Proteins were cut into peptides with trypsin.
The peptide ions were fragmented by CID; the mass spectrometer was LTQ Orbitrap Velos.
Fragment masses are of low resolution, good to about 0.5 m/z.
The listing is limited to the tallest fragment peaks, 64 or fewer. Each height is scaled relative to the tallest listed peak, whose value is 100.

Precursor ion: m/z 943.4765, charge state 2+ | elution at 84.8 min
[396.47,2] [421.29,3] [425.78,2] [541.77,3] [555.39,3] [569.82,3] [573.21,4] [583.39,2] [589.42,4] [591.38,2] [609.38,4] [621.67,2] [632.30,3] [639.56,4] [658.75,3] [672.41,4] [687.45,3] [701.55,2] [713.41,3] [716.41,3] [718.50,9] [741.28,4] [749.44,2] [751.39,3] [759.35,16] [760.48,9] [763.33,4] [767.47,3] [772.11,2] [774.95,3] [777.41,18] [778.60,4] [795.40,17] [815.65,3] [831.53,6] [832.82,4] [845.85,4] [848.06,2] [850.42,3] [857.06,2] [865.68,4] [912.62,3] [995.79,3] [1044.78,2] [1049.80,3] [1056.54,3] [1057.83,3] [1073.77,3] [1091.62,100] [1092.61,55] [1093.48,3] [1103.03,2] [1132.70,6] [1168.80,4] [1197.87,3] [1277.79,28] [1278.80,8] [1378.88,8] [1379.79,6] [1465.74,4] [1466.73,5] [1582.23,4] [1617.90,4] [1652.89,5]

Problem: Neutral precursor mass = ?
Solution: It comes to 1884.938 Da, via (m/z − 1.00728) × 2.

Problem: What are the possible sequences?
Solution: GVYTSTWPYLNWIASK (prob. 99%)

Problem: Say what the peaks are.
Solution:
| m/z | ion |
|---|---|
| 1091.62 | y9 |
| 1092.61 | y9 13C |
| 1277.79 | y10 |
| 777.41 | b7-H2O |
| 795.40 | b7 |
| 718.50 | y6 |
| 1378.88 | y11 |
| 1278.80 | y10 13C |
| 831.53 | y7 |
| 1379.79 | y11 13C |
| 1652.89 | b14 |
| 1465.74 | y12 |
| 639.56 | y10++ |
| 865.68 | y14++ |
| 778.60 | b7-H2O 13C |
| 609.38 | b6 |
| 421.29 | b4 |
| 767.47 | a7 |
| 591.38 | b6-H2O |

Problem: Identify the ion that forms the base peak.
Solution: m/z 1091.62 is due to y9, that is, the last 9 residues (PYLNWIASK), charge 1+.

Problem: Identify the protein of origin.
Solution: Acrosin (ACR, P08001), residues 271 to 286; number of other genes with the same peptide: 10.

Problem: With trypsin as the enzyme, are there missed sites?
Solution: None were missed.

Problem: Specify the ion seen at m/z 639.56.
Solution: You are looking at y10++ at m/z 639.56, which corresponds to the last 10 residues (WPYLNWIASK), charge 2+.